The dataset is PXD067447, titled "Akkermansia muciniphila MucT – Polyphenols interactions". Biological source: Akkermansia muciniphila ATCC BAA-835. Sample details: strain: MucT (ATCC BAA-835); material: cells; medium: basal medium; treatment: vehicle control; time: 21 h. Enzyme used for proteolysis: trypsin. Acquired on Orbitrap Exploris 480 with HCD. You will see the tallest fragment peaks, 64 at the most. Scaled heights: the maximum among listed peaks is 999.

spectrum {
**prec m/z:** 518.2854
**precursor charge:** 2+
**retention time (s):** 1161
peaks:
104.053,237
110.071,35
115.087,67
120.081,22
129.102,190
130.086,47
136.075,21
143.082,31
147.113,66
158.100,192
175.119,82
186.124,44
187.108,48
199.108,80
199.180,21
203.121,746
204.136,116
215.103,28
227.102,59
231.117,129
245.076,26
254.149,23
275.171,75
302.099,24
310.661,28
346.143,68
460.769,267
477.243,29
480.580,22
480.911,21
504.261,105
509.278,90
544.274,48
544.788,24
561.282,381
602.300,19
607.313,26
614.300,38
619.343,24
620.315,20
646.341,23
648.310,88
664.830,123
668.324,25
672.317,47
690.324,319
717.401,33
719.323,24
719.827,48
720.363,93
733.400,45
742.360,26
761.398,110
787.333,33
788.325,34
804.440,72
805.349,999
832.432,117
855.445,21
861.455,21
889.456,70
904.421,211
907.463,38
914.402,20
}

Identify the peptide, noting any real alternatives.
1) DVRNYLAGK, 0.99

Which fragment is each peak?
- 129.102: y1-H2O
- 130.086: y1-NH3
- 136.075: immonium Y
- 147.113: y1
- 186.124: y2-H2O
- 187.108: a2
- 204.136: y2
- 215.103: b2
- 275.171: y3
- 460.769: y8++
- 509.278: precursor-H2O++
- 620.315: a5
- 648.310: b5
- 733.400: a6
- 761.398: b6
- 804.440: y7-NH3
- 832.432: b7
- 861.455: a8
- 889.456: b8

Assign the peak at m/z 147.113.
The peak at m/z 147.113 is the ion y1, which here means the last residue (K), charge 1+.